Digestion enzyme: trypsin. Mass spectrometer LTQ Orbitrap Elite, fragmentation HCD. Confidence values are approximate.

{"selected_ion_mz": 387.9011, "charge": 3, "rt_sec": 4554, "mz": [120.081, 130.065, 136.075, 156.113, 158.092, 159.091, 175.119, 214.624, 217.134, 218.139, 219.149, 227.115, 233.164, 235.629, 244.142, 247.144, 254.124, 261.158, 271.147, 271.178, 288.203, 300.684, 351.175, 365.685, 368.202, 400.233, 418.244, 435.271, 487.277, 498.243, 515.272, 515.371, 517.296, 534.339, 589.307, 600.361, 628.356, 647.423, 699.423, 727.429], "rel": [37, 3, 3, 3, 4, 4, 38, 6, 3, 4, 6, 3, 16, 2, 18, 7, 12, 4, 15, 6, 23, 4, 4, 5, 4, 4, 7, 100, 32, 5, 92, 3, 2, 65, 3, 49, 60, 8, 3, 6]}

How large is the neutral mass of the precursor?
1160.681 Da, found by subtracting 1.00728 from the m/z and multiplying the difference by 3.

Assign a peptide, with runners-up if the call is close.
* NRPFLVFIR [high, 99%]

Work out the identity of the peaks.
120.081 imm. F, 158.092 y1-NH3, 175.119 y1, 218.139 y3++, 219.149 VF-CO internal, 233.164 FL-CO internal, 247.144 VF internal, 254.124 b2-NH3, 261.158 FL internal, 271.178 y2-NH3, 288.203 y2, 351.175 b3-NH3, 368.202 b3, 418.244 y3-NH3, 435.271 y3, 487.277 a4, 498.243 b4-NH3, 515.272 b4, 534.339 y4, 600.361 a5, 628.356 b5, 647.423 y5, 727.429 b6

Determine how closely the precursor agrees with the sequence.
The m/z should be 387.9012 in theory, so the error is -0.3 ppm.

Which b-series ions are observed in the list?
b3, b4, b5 and b6.

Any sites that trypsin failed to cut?
None.

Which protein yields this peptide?
Antithrombin-III (SERPINC1, P01008), residues 437 to 445.